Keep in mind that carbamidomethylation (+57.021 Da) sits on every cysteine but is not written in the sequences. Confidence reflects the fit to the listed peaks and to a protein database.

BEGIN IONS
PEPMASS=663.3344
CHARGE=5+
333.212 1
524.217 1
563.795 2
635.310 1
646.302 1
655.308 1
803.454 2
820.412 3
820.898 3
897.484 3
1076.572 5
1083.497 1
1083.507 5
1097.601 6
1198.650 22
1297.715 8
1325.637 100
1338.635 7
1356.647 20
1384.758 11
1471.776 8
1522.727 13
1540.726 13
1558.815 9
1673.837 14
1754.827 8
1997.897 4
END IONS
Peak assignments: [(897.484, "y8"), (1097.601, "y10 +TV"), (1198.650, "y11 +T"), (1297.715, "y12 +V"), (1384.758, "y13 +S"), (1471.776, "y14 +S"), (1558.815, "y15 +S"), (1673.837, "y16 +D"), (635.310, "b12^2"), (1356.647, "b13 +S"), (1540.726, "b15 +PS"), (820.412, "b16^2 +V"), (1754.827, "b17 +D"), (1338.635, "b13-H2O"), (1522.727, "b15-H2O"), (1997.897, "b20-H2O")]
Interpretation: ETGRREDITGPGSPSVDSSSVTTVPRPSTPSR
Estimated confidence: 90%
Modifications: none
Theoretical neutral mass: 3311.6342 Da
Matched intensity: 55%
Cleavages seen: 11 of 31
Protein match: Isoform 2 of FHF complex subunit HOOK-interacting protein 1B (FHIP1B, Q8N612-2)
Location: 484-515
Neutral mass: 3311.636 Da

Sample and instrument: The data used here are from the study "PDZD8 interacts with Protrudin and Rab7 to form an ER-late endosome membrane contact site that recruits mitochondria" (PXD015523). The sample originates from Homo sapiens. Sample conditions: strain: HCT116; material: cells; treatment: DSP crosslinking; extract: immunoprecipitation, on-bead tryptic digest. The protein sample was treated with trypsin for digestion. Recorded on Q Exactive Plus. The peak lists were processed by MaxQuant, which moves fragments of known charge to their 1+ m/z.